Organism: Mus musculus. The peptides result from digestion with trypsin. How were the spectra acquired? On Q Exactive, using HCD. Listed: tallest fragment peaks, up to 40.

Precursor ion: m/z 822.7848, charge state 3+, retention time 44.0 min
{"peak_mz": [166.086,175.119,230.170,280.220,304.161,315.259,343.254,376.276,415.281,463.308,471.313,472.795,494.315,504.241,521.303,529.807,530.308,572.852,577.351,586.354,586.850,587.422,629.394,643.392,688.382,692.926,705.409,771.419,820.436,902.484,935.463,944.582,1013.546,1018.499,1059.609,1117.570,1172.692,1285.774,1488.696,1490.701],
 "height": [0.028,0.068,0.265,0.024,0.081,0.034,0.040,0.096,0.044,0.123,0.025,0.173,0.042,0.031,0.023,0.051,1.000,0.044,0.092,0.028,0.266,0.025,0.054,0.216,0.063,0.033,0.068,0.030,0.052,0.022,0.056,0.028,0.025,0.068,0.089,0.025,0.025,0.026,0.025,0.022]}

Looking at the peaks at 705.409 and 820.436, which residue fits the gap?
The distance between the peaks is 115.027, which fits the residue mass of aspartate (D), 115.027.

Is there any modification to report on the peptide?
Yes. What should be reported: a TMT 6/10/11-plex tag on the N-terminus, a TMT 6/10/11-plex tag on K1, oxidation on M9 and a TMT 6/10/11-plex tag on K15.

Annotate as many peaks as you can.
y1+ +K[TMT6plex] (376.276); y2+ +S (463.308); y3+ +N (577.351); y4+ +Q (705.409); y5+ +D (820.436); y6+ +D (935.463); b3++ +[TMT6plex]-K[TMT6plex]LE (415.281); b4+ +D (944.582); b4++ (472.795); b5+ +D (1059.609); b5++ (530.308); b6+ +I (1172.692); b6++ (586.850); b7+ +L (1285.774); b7++ (643.392); b8++ +V (692.926); y4-NH3+ (688.382); y7-CH4SO+ (1018.499); y8-CH4SO+ (1117.570); b5-H2O++ (521.303); tag ion (230.170)

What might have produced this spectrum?
1. [TMT6plex]-K[TMT6plex]LEDDILVM[Oxidation]DDQNSK[TMT6plex]: 0.99

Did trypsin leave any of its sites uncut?
Uncut after K1; total 1.

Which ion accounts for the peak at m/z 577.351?
That's y3+ at m/z 577.351, in other words the last 3 residues (NSK), charge 1+.

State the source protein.
Myosin-11 (Myh11, O08638), residues 982 to 996.

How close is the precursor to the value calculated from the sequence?
The calculated value is m/z 822.7837, and the resulting error is +1.4 ppm.